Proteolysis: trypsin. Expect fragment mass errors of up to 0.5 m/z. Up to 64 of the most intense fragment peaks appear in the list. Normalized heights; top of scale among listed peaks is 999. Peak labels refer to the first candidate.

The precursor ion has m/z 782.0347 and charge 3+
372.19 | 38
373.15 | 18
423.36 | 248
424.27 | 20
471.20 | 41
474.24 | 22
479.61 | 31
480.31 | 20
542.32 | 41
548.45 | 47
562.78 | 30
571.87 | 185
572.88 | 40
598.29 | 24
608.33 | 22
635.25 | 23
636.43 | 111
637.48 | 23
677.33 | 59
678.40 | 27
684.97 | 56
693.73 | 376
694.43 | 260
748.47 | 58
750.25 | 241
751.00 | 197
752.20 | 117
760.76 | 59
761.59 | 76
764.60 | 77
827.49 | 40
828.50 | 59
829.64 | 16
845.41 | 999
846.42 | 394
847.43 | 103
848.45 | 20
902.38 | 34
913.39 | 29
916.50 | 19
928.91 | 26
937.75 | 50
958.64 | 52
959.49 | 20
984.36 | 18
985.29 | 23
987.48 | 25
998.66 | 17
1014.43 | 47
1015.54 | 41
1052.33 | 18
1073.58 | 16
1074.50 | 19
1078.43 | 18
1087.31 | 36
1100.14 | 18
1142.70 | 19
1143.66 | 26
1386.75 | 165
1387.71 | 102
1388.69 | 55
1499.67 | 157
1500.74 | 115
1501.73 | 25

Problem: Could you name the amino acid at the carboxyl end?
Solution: Lysine [K].

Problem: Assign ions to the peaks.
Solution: 548.45 = y5 | 677.33 = y6 | 748.47 = y7 | 845.41 = y8 | 423.36 = y8++ | 958.64 = y9 | 1073.58 = y10 | 937.75 = y17++ | 1087.31 = y20++ | 372.19 = b3 | 471.20 = b4 | 542.32 = b5 | 913.39 = b8 | 1014.43 = b9 | 1142.70 = b10 | 571.87 = b10++ | 636.43 = b11++ | 1386.75 = b12 | 693.73 = b12++ | 1499.67 = b13 | 750.25 = b13++ | 827.49 = y8-H2O | 828.50 = y8-NH3 | 684.97 = b12-H2O++ | 678.40 = y6 isotope | 829.64 = y8-NH3 isotope | 846.42 = y8 isotope | 959.49 = y9 isotope | 1387.71 = b12 isotope | 1500.74 = b13 isotope

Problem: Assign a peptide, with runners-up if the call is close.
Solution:
  (+43.01)-QAEVANQETKEDLPAENGETK - strong

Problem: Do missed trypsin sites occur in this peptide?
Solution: Missed after K10; count 1.

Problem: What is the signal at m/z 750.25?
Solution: m/z 750.25: b13++, the first 13 residues (QAEVANQETKEDL), charge 2+.

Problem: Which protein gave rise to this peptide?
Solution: Non-histone chromosomal protein HMG-14 (HMGN1, P05114, Homo sapiens), residues 62 to 82.

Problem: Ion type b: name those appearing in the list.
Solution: b3, b4, b5, b8, b9, b10, b11, b12 and b13.